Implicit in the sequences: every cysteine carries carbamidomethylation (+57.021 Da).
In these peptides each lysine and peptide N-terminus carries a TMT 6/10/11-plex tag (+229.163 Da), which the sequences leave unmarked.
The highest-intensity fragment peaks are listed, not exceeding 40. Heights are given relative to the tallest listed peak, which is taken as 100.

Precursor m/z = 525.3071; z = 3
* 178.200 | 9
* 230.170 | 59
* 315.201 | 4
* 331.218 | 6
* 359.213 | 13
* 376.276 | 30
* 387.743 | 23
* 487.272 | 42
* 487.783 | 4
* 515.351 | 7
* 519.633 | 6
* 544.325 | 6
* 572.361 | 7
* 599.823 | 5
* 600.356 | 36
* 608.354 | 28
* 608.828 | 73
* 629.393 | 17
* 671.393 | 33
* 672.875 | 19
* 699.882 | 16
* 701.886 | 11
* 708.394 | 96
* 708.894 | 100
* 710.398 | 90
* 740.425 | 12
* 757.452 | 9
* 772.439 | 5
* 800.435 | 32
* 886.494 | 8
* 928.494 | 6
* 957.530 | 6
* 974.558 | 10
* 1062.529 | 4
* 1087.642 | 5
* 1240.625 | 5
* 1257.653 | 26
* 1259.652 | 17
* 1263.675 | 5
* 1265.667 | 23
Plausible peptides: {"EQLAEQNRK": "secure, 99%"}
Modified residues: only the fixed ones
Elemental formula: C61[13C]8H118N18[15N]2O21
Theoretical neutral mass: 1572.8989 Da
Intensity explained: 44%
Cleavages seen: 7 of 8
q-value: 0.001
Order taken from the database: N7-R8
Labelled peaks:
376.28 y1
387.74 y4^2
974.56 y6
487.78 y6^2
1087.64 y7
544.33 y7^2
608.35 y8^2
359.21 b1
487.27 b2
600.36 b3
671.39 b4
800.44 b5
928.49 b6
599.82 b8^2
515.35 y2-17
629.39 y3-17
315.20 y3-17^2
757.45 y4-17
886.49 y5-17
957.53 y6-17
331.22 a1
572.36 a3
772.44 a5
519.63 parent-17^3
230.17 cleaved tag

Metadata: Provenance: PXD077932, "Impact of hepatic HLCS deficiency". Origin (species): Mus musculus. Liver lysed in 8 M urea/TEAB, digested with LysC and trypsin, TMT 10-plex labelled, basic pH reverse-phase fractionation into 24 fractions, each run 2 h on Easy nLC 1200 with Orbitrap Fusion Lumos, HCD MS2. Sample details: run type: fraction series; material: liver; genotype: Hlcs floxed; time: 24 h fasted; tmt mix: eGFP-injected control and iCre-injected Hlcs liver knockout; fraction: 16. Enzymatic digestion was performed using trypsin. The spectra come from Orbitrap Fusion Lumos, and fragmentation was by HCD.